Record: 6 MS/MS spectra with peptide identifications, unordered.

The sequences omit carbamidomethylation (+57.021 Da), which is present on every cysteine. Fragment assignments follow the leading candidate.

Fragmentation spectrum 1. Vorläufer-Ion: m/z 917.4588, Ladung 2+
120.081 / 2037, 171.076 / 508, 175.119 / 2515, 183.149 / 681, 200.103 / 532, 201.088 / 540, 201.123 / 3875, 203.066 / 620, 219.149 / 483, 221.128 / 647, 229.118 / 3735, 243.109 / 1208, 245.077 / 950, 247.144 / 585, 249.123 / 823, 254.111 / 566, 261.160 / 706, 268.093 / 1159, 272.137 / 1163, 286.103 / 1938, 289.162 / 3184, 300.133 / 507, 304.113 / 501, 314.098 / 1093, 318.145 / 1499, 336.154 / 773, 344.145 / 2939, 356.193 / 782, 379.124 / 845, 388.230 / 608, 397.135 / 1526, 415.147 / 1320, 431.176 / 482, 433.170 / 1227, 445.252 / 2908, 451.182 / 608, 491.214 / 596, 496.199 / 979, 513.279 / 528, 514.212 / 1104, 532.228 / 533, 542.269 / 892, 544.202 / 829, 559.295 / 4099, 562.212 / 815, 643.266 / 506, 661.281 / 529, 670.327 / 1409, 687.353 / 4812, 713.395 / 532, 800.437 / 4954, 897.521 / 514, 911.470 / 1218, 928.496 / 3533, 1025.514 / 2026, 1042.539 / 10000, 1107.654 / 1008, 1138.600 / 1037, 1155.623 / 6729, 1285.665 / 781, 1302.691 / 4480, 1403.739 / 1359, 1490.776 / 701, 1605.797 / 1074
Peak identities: 175.119: y1+ +R | 289.162: y2+ +N | 388.230: y3+ +V | 445.252: y4+ +G | 559.295: y5+ +N | 687.353: y6+ +Q | 800.437: y7+ +L | 928.496: y8+ +Q | 1042.539: y9+ +N | 1155.623: y10+ +L | 1302.691: y11+ +F | 1403.739: y12+ +T | 1490.776: y13+ +S | 1605.797: y14+ +D | 229.118: b2+ +VE | 344.145: b3+ +D | 431.176: b4+ +S | 532.228: b5+ +T | 272.137: y2-NH3+ | 542.269: y5-NH3+ | 670.327: y6-NH3+ | 911.470: y8-NH3+ | 1025.514: y9-NH3+ | 1138.600: y10-NH3+ | 1285.665: y11-NH3+ | 514.212: b5-H2O+ | 661.281: b6-H2O+ | 201.123: a2+ | 203.066: int DS | 221.128: int TF-CO | 243.109: int NQ | 245.077: int ED | 249.123: int TF | 261.160: int FL | 286.103: int DST-H2O | 304.113: int DST | 318.145: int STF-H2O | 336.154: int STF | 356.193: int LNQ | 451.182: int DSTF | 120.081: imm(F)
Plausible peptides: {"VEDSTFLNQLQNGVNR": 0.99}

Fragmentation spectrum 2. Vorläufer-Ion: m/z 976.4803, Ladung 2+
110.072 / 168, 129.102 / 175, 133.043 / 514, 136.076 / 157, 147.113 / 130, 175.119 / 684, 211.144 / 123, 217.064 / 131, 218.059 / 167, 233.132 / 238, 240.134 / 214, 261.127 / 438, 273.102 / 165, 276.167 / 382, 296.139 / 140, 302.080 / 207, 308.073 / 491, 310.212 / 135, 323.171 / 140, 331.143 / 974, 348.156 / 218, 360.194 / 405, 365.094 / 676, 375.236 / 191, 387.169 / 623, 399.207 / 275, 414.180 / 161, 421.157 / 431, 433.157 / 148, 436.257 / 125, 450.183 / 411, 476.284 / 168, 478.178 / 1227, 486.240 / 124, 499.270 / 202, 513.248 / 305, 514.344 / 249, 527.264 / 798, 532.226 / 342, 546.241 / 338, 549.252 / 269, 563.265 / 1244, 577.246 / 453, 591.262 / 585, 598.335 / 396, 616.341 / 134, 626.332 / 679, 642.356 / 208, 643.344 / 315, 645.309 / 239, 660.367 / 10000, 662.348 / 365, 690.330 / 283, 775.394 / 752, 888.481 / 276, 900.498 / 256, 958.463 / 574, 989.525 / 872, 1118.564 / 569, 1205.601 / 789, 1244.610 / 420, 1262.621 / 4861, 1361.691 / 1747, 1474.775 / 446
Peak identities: 175.119: y1+ +R | 276.167: y2+ +T | 375.236: y3+ +V | 476.284: y4+ +T | 660.367: y6+ +PS | 775.394: y7+ +D | 888.481: y8+ +I | 989.525: y9+ +T | 1118.564: y10+ +E | 1205.601: y11+ +S | 1262.621: y12+ +G | 1361.691: y13+ +V | 1474.775: y14+ +L | 331.143: b3+ +LGC | 478.178: b4+ +M[Oxidation] | 591.262: b5+ +L | 690.330: b6+ +V | 642.356: y6-H2O+ | 643.344: y6-NH3+ | 1244.610: y12-H2O+ | 414.180: b4-CH4SO+ | 527.264: b5-CH4SO+ | 626.332: b6-CH4SO+ | 450.183: a4+ | 563.265: a5+ | 218.059: int GC | 233.132: int M[Oxidation]L-CO | 261.127: int M[Oxidation]L | 308.073: int CM[Oxidation] | 360.194: int M[Oxidation]LV | 365.094: int GCM[Oxidation] | 421.157: int CM[Oxidation]L | 133.043: imm(C(cam))
Plausible peptides: {"LGCM[Oxidation]LVGSETIDPSTVTR": 0.99}

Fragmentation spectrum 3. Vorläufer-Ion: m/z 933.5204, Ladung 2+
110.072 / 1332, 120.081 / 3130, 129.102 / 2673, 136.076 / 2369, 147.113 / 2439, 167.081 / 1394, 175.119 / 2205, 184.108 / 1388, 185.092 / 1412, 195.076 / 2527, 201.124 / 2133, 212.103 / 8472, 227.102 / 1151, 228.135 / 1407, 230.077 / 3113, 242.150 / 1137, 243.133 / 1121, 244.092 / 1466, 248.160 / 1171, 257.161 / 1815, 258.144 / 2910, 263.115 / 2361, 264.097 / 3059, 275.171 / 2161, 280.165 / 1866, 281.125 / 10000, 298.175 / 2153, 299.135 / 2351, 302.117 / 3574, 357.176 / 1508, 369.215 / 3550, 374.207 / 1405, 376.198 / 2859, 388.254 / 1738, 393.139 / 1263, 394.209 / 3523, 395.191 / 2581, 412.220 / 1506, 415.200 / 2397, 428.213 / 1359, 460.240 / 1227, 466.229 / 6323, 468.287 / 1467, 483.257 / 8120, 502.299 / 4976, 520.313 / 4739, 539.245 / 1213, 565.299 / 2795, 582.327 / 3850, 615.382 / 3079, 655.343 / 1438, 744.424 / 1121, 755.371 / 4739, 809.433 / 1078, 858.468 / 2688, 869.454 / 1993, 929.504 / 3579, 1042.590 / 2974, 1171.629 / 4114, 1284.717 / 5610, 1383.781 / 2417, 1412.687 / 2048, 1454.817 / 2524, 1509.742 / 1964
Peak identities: 147.113: y1+ +K | 275.171: y2+ +Q | 388.254: y3+ +I | 502.299: y4+ +N | 615.382: y5+ +L | 744.424: y6+ +E | 858.468: y7+ +N | 929.504: y8+ +A | 1042.590: y9+ +L | 1171.629: y10+ +E | 1284.717: y11+ +I | 1383.781: y12+ +V | 1454.817: y13+ +A | 212.103: b2+ +NP | 299.135: b3+ +S | 412.220: b4+ +L | 483.257: b5+ +A | 582.327: b6+ +V | 129.102: y1-H2O+ | 257.161: y2-H2O+ | 258.144: y2-NH3+ | 195.076: b2-NH3+ | 281.125: b3-H2O+ | 394.209: b4-H2O+ | 395.191: b4-NH3+ | 466.229: b5-NH3+ | 565.299: b6-NH3+ | 184.108: a2+ | 167.081: int PS-H2O | 185.092: int PS | 201.124: int SL | 228.135: int LN | 242.150: int IQ | 243.133: int IE | 244.092: int NE | 280.165: int PSL-H2O | 298.175: int PSL | 357.176: int NEL | 369.215: int PSLA | 428.213: int ELAN
Plausible peptides: {"NPSLAVIELANELNIQK": 0.99}

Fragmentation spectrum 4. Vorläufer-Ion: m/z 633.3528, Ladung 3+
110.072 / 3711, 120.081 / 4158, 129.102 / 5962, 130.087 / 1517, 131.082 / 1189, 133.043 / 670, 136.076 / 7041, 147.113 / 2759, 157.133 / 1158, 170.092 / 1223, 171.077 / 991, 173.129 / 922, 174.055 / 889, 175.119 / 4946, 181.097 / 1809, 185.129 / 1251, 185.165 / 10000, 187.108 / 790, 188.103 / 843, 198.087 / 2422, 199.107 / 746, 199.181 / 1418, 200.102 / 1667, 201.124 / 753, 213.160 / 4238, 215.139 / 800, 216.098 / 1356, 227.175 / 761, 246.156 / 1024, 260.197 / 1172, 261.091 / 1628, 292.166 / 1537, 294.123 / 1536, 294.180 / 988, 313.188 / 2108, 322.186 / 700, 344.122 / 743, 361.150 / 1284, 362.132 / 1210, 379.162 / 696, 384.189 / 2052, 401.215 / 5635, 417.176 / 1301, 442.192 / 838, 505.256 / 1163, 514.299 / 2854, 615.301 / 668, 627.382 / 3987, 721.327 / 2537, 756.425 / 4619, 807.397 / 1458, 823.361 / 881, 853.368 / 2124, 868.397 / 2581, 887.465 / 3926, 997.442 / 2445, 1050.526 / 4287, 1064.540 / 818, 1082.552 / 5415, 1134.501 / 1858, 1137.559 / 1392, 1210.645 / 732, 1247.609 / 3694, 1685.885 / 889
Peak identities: 147.113: y1+ +K | 260.197: y2+ +I | 1082.552: y9+ | 1210.645: y10+ +K | 1685.885: y14+ | 213.160: b2+ +VI | 129.102: y1-H2O+ | 130.087: y1-NH3+ | 1064.540: y9-H2O+ | 185.165: a2+ | 313.188: int LAQ | 442.192: int PTNE | 120.081: imm(F) | 136.076: imm(Y)
Plausible peptides: {"VILAQYKPTNEYFAIK": 0.90}

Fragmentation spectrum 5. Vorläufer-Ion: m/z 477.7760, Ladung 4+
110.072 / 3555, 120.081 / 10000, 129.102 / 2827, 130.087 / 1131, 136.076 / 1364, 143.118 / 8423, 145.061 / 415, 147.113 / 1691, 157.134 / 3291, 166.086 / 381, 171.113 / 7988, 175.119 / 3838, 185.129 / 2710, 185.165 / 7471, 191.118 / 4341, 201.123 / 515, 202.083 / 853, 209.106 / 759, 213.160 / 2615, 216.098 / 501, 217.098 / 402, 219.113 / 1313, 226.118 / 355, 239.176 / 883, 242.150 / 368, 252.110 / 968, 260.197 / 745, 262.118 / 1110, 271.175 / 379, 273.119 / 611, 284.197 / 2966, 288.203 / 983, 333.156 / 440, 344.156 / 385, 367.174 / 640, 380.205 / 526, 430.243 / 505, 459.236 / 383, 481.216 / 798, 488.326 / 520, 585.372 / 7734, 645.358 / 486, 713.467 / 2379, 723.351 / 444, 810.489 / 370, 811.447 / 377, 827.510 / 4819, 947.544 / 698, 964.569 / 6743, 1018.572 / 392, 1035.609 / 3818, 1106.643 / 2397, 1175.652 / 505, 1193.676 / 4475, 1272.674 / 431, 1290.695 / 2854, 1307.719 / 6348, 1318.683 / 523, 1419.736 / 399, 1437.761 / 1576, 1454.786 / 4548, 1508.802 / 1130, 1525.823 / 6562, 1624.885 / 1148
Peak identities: 175.119: y1+ +R | 288.203: y2+ +I | 585.372: y5+ +PSL | 713.467: y6+ +K | 827.510: y7+ +N | 964.569: y8+ +H | 1035.609: y9+ +A | 1106.643: y10+ +A | 1193.676: y11+ +S | 1307.719: y12+ +N | 1454.786: y13+ +F | 1525.823: y14+ +A | 1624.885: y15+ +V | 171.113: b2+ +VA | 284.197: b3+ +L | 271.175: y2-NH3+ | 810.489: y7-NH3+ | 947.544: y8-NH3+ | 1018.572: y9-NH3+ | 1290.695: y12-NH3+ | 645.358: y12-H2O++ | 1437.761: y13-NH3+ | 1508.802: y14-NH3+ | 143.118: a2+ | 157.134: int AL-CO | 185.129: int AL | 185.165: int LV-CO | 191.118: int AF-CO | 201.123: int SL | 202.083: int NS | 209.106: int AH | 213.160: int LV | 219.113: int AF | 252.110: int HN | 262.118: int FN | 273.119: int NSA | 333.156: int AFN | 344.156: int NSAA | 367.174: int SAAH | 380.205: int HNK | 110.072: imm(H) | 120.081: imm(F)
Plausible peptides: {"VALVAFNSAAHNKPSLIR": 0.99}

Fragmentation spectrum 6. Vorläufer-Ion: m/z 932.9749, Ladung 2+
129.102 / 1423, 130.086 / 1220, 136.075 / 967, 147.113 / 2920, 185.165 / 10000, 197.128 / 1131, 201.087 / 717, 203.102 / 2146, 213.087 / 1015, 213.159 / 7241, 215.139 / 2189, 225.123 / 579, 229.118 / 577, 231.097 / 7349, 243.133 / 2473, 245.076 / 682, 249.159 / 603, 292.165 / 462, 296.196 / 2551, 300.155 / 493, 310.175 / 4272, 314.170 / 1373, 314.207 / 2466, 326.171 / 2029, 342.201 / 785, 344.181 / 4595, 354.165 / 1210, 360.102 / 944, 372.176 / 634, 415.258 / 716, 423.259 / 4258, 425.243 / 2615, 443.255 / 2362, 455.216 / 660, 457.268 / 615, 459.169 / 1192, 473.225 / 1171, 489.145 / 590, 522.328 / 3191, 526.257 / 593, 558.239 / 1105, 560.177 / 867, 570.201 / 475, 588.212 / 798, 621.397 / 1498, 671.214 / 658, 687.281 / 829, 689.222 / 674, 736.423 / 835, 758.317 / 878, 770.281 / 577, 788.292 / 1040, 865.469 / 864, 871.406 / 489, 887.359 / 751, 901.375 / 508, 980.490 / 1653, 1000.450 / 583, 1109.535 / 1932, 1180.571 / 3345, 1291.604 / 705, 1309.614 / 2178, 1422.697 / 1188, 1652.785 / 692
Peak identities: 147.113: y1+ +K | 310.175: y2+ +Y | 423.259: y3+ +L | 522.328: y4+ +V | 621.397: y5+ +V | 736.423: y6+ +D | 865.469: y7+ +E | 980.490: y8+ +D | 1109.535: y9+ +E | 1180.571: y10+ +A | 1309.614: y11+ +E | 1422.697: y12+ +L | 1652.785: y14+ +TE | 213.159: b2+ +VI | 314.207: b3+ +T | 129.102: y1-H2O+ | 130.086: y1-NH3+ | 292.165: y2-H2O+ | 1291.604: y11-H2O+ | 296.196: b3-H2O+ | 425.243: b4-H2O+ | 185.165: a2+ | 197.128: int IT-H2O | 201.087: int EA | 203.102: int TE-CO | 213.087: int TE-H2O | 215.139: int IT | 225.123: int EL-H2O | 231.097: int TE | 243.133: int EL | 245.076: int ED | 314.170: int LEA | 326.171: int ITE-H2O | 344.181: int ITE | 354.165: int ELE-H2O | 360.102: int DED | 372.176: int ELE | 457.268: int ITEL | 459.169: int DEDV | 473.225: int TELE | 489.145: int EDED | 136.075: imm(Y)
Plausible peptides: {"VITELEAEDEDVVLYK": 0.99}

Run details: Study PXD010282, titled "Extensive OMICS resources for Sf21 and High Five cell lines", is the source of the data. The study covers Spodoptera frugiperda and Trichoplusia ni. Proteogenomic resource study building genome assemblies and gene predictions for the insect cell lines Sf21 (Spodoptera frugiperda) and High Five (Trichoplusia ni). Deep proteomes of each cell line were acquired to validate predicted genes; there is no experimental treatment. Peptides were produced with trypsin as the protease. The peak lists were processed by MaxQuant, which moves fragments of known charge to their 1+ m/z.